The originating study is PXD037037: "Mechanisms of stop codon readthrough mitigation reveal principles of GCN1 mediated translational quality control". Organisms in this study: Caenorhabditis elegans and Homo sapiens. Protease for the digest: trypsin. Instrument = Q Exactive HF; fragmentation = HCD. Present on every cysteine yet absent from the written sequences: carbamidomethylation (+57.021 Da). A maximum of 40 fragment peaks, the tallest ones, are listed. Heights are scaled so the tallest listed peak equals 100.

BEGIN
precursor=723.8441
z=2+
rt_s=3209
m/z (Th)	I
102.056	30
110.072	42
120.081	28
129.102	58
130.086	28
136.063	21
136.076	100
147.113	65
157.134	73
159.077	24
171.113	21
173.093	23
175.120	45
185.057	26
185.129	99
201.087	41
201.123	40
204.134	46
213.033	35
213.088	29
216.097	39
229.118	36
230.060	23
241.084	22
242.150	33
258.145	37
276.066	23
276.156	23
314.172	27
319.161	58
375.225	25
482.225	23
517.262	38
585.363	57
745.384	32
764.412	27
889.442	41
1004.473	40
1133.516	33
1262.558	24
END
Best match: IAEEDGSCPIVEK
Confidence: 99%
Modifications: only the fixed ones | Elemental formula: C60H99N15O24S | Error: +2.0 ppm | Bonds covered: 8 of 12 | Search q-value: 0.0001 | Organism: Caenorhabditis elegans | Residues whose order the peaks leave open: I1-A2, G6-C8, P9-I10
Assignments: Imm-E at 102.06; y1-H2O at 129.10; y1-NH3 at 130.09; y1 at 147.11; a2 at 157.13; b2 at 185.13; y2-H2O at 258.15; y2 at 276.16; b3 at 314.17; y3 at 375.23; y5 at 585.36; y8 at 889.44; y9 at 1004.47; y10 at 1133.52; y11 at 1262.56